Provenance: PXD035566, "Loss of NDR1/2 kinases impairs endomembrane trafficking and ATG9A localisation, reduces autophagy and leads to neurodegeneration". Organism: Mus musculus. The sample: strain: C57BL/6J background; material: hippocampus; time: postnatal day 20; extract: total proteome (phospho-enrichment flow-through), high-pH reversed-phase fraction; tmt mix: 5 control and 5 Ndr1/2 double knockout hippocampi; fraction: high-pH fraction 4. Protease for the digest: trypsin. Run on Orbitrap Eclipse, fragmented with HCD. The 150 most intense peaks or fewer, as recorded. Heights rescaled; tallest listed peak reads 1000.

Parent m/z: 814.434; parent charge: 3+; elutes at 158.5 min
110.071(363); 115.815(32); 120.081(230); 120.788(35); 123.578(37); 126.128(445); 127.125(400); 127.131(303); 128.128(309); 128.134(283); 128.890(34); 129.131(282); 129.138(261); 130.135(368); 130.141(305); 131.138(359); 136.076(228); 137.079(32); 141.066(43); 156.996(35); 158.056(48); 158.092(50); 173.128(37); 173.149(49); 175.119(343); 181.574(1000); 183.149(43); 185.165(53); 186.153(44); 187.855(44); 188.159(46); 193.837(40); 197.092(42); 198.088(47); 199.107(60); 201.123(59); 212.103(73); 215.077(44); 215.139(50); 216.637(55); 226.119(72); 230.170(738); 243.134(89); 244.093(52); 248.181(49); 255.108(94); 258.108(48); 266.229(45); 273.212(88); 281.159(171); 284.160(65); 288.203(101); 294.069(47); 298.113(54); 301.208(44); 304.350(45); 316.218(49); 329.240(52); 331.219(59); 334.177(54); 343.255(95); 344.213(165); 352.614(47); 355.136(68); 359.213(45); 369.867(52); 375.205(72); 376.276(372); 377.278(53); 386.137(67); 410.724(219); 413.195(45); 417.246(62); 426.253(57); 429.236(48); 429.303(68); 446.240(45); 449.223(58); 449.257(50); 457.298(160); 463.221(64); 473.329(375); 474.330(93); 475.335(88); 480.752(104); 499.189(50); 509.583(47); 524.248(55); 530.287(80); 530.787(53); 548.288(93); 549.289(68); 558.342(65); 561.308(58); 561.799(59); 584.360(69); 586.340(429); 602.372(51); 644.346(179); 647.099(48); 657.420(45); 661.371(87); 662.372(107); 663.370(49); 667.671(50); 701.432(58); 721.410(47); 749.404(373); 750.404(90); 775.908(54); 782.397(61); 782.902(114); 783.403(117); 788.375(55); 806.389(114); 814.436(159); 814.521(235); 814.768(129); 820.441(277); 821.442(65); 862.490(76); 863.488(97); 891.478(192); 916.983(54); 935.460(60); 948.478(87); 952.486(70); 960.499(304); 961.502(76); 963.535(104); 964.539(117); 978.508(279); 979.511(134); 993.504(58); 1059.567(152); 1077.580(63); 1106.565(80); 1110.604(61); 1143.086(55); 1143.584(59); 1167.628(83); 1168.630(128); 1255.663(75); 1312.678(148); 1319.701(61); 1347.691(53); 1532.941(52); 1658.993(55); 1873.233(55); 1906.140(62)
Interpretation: [TMT6plex]-NIEYAASVLEAVYIDETRR
Assignment confidence: almost certain, 99%
PTMs: a TMT 6/10/11-plex tag on the N-terminus | Theoretical neutral mass: 2440.2801 Da | Share of listed intensity explained: 50% | Cleavages seen: 14 of 18 | Measured neutral mass: 2440.280 Da | Residues whose order the peaks leave open: L9-E10, A11-V12, Y13-D15
Matched peaks: 126.128 is tag reporter; 127.125 is tag reporter; 127.131 is tag reporter; 128.128 is tag reporter; 128.134 is tag reporter; 129.131 is tag reporter; 129.138 is tag reporter; 130.135 is tag reporter; 130.141 is tag reporter; 131.138 is tag reporter; 136.076 is Y immonium; 137.079 is Y immonium iso1; 158.092 is y1-NH3; 175.119 is y1; 216.637 is y3²⁺; 230.170 is cleaved tag; 281.159 is y4²⁺; 316.218 is a1; 331.219 is y2; 334.177 is AVY internal; 344.213 is b1; 429.236 is SVLE internal; 429.303 is a2; 457.298 is b2; 463.221 is EAVY internal; 558.342 is a3; 561.308 is y4; 561.799 is y9²⁺; 586.340 is b3; 721.410 is a4; 749.404 is b4; 750.404 is b4 iso1; 775.908 is y13²⁺; 814.436 is p³⁺; 814.768 is p³⁺ iso1; 820.441 is b5; 821.442 is b5 iso1; 863.488 is a6; 891.478 is b6; 935.460 is y7-NH3; 952.486 is y7; 960.499 is b7-H2O; 961.502 is b7-H2O iso1; 978.508 is b7; 979.511 is b7 iso1; 1059.567 is b8-H2O; 1077.580 is b8; 1319.701 is b10; 1347.691 is y11-NH3